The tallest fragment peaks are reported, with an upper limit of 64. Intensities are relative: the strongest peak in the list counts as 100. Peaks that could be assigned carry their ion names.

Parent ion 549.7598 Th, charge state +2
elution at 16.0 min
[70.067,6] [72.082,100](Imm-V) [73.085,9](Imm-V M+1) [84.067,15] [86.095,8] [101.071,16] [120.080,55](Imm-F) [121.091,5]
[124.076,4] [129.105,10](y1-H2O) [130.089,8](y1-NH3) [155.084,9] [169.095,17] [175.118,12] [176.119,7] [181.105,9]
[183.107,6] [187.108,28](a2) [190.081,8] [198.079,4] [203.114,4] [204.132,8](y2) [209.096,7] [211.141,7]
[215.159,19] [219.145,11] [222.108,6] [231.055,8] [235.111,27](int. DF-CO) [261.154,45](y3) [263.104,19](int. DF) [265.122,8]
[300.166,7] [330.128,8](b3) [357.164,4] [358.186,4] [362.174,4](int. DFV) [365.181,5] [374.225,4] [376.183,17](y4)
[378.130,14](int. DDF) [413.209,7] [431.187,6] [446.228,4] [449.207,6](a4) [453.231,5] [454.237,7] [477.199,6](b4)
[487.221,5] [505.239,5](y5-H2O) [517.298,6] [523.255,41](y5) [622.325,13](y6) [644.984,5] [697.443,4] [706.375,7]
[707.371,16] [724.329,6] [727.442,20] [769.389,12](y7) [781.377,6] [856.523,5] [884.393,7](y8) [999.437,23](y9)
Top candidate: VDDFVFDGGK (99%)
Modified residues: none; Molecular formula: C50H71N11O17; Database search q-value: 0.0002; Order not fixed by the main ion series: G9-K10

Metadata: Organism(s): Apis mellifera. Sample details: material: sperm; time: adult male, 2-3 weeks after emergence; method: MudPIT, strong cation exchange then C18, Agilent QTOF. The protease used was trypsin.